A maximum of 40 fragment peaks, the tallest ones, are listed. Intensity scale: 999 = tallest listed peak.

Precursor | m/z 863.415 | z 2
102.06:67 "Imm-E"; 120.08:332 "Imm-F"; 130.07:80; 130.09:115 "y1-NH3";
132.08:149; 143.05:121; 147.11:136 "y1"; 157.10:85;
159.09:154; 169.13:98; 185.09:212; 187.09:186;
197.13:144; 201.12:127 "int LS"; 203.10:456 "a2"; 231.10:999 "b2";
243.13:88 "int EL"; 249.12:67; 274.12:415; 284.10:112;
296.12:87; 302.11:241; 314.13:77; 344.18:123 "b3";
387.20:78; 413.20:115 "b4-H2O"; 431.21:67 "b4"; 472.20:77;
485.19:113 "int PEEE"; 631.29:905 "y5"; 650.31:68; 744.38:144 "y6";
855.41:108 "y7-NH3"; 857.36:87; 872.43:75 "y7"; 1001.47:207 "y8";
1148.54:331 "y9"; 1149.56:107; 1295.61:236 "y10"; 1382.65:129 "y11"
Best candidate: TELSFFEQLPEEEK
Conf.: 0.99
Modifications: none; Formula: C78H116N16O28; Share of listed intensity explained: 65%; Protein: HPr kinase/phosphorylase (hprK, O34483); Position in protein: 58-71; Precursor neutral mass: 1724.815 Da

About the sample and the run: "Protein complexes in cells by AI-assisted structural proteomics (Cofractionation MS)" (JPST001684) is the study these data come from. organism=Bacillus subtilis subsp. subtilis str. 168. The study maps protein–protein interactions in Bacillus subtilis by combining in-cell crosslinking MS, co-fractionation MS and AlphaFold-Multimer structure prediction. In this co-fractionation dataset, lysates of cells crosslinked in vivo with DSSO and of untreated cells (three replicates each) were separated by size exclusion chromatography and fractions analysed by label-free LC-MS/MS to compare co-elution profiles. Conditions of this sample: strain: 168. Enzyme: trypsin. Mass spectrometer: Q Exactive.